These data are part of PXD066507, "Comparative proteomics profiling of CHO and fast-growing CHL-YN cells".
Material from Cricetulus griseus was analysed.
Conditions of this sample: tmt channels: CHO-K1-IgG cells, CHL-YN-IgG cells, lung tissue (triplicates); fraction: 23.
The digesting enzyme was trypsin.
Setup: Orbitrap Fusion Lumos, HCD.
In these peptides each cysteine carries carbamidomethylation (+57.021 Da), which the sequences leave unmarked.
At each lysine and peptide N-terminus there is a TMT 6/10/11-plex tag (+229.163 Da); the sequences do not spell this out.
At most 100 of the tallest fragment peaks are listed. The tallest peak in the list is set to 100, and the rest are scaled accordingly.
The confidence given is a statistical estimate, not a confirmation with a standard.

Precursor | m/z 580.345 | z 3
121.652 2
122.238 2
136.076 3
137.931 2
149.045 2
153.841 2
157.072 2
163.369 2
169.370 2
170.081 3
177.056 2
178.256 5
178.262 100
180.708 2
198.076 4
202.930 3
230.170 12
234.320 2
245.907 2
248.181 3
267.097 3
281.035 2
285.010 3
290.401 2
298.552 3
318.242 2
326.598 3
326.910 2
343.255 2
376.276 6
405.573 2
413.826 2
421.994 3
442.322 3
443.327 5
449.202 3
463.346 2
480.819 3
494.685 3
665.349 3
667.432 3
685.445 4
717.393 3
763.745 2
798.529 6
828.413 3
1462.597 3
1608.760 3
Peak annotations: 136.076 = immonium Y | 230.170 = intact tag | 343.255 = b1 | 376.276 = y1 | 665.349 = y3 | 667.432 = b4-H2O | 685.445 = b4 | 798.529 = b5 | 828.413 = y4
Shortlist:
1. LLTQLLYCEK, 0.90
Backbone bonds with an ion: 6 of 9; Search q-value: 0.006; Order not fixed by the main ion series: L2-Q4, C8-E9